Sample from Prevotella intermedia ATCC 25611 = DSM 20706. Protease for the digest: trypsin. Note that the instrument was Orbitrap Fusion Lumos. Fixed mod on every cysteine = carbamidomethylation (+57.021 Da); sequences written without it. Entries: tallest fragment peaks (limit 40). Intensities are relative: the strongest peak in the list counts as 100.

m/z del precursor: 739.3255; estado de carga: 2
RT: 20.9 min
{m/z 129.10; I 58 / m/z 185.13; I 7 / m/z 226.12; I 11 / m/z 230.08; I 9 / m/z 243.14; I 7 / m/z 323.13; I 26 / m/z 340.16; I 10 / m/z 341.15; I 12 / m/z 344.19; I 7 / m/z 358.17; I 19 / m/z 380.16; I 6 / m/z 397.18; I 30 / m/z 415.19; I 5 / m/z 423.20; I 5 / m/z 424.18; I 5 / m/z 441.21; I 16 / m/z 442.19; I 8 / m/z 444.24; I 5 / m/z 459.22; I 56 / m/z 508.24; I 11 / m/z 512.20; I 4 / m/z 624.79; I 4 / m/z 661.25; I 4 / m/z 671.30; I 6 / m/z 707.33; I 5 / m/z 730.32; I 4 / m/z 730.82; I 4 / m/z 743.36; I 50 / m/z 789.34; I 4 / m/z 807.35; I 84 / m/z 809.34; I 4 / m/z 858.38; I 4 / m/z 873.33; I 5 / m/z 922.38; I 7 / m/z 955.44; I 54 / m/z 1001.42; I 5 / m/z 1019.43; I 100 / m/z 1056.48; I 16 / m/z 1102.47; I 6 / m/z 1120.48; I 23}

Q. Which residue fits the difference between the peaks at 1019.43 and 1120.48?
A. The interval measures 101.05 and matches threonine (T), residue mass 101.05.

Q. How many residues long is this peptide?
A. Its length is 13 residues.

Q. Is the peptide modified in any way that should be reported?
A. No, there is none to report.

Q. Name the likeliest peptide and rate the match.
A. DNKTPDPSDMETK (99%)

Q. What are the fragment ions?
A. 129.10 y1-H2O | 230.08 b2 | 243.14 internal NK | 340.16 b3-H2O | 341.15 b3-NH3 | 344.19 internal NKT | 358.17 b3 | 441.21 b4-H2O | 442.19 b4-NH3 | 459.22 b4 | 508.24 y4 | 512.20 internal PDPSD | 624.79 y11++ | 661.25 internal PSDMET | 671.30 b6 | 730.32 precursor-H2O++ | 730.82 precursor-NH3++ | 789.34 y7-H2O | 807.35 y7 | 922.38 y8 | 1001.42 y9-H2O | 1019.43 y9 | 1102.47 y10-H2O | 1120.48 y10

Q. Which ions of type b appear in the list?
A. b2, b3, b4 and b6.

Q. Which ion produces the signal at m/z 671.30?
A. m/z 671.30 corresponds to b6, i.e. the first 6 residues (DNKTPD), charge 1+.

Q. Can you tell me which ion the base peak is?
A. At m/z 1019.43 the ion is y9, which denotes the last 9 residues (PDPSDMETK), charge 1+.

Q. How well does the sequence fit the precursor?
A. Theoretical m/z 739.3274; mass error -2.6 ppm.